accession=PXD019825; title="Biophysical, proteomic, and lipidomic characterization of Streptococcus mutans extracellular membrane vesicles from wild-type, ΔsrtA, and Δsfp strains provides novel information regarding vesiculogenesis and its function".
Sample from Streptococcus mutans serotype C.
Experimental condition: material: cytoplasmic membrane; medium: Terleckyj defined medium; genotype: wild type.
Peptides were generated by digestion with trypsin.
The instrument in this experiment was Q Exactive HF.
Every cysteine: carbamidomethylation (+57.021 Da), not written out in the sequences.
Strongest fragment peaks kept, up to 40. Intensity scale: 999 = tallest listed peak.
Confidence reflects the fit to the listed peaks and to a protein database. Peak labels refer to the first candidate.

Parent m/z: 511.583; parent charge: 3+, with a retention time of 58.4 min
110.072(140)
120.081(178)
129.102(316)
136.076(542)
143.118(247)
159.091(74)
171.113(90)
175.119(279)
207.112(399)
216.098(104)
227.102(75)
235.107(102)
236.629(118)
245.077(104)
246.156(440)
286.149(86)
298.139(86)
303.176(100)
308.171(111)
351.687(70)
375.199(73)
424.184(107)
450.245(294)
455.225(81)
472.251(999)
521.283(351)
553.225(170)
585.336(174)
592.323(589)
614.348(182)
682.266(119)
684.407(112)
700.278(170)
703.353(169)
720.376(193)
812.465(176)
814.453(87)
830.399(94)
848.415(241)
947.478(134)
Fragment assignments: 120.081 = immonium F | 175.119 = y1 | 227.102 = b2 | 286.149 = y2-NH3 | 303.176 = y2 | 424.184 = b4-H2O | 450.245 = y3 | 521.283 = y4 | 553.225 = b5-H2O | 592.323 = y5 | 682.266 = b6-H2O | 700.278 = b6 | 703.353 = y6-NH3 | 720.376 = y6
Putative peptide: EPSQEELQAAFQR (secure, 99%)
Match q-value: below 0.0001
Measured neutral mass: 1531.727 Da
Residues the ladder does not order: E1-P2, S3-E6
Apparently also in the isolation window: AYDELKQVLPEAR, 3+, precursor 511.28. Ions: 235.107 = b2 | 246.156 = y2 | 375.199 = y3 | 472.251 = y4 | 585.336 = y5 | 684.407 = y6 | 812.465 = y7 | 848.415 = b7 | 947.478 = b8